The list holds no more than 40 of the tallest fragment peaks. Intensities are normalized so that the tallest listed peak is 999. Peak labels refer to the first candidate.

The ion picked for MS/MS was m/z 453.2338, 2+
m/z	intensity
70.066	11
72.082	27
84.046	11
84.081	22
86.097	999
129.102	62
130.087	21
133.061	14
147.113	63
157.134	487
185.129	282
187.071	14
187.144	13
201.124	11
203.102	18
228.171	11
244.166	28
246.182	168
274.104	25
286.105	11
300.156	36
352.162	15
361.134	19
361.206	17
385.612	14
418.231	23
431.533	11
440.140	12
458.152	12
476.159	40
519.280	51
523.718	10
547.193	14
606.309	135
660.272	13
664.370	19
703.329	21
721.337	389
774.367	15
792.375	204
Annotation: 72.082 is Imm-V, 84.081 is Imm-K-NH3, 86.097 is Imm-L/I, 129.102 is y1-H2O, 130.087 is y1-NH3, 147.113 is y1, 157.134 is a2, 185.129 is b2, 187.071 is int AD, 228.171 is y2-H2O, 246.182 is y2, 274.104 is int ADS, 300.156 is b3, 361.134 is int DSTG, 361.206 is y3, 418.231 is y4, 519.280 is y5, 606.309 is y6, 703.329 is y7-H2O, 721.337 is y7, 774.367 is y8-H2O, 792.375 is y8
Putative peptide: LADSTGDVK (99%)
Modified residues: none; Elemental formula: C37H64N10O16; Precursor error: +3.2 ppm; Source protein: V-type proton ATPase catalytic subunit A (VMA1, P17255); Protein's organism: Saccharomyces cerevisiae; Neutral mass: 904.453 Da; Order not shown by the fragments: none

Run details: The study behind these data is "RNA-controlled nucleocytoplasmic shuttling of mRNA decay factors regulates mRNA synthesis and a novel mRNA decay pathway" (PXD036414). This sample is of Saccharomyces cerevisiae origin. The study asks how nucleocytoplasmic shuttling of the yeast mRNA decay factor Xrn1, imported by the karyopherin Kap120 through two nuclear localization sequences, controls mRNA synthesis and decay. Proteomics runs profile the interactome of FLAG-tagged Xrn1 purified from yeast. Sample conditions: treatment: anti-FLAG pull-down (bait Xrn1-FLAG); extract: SDS-PAGE in-gel tryptic digest. The proteins underwent trypsin digestion. The peptide ions were fragmented by HCD; the mass spectrometer was Q Exactive.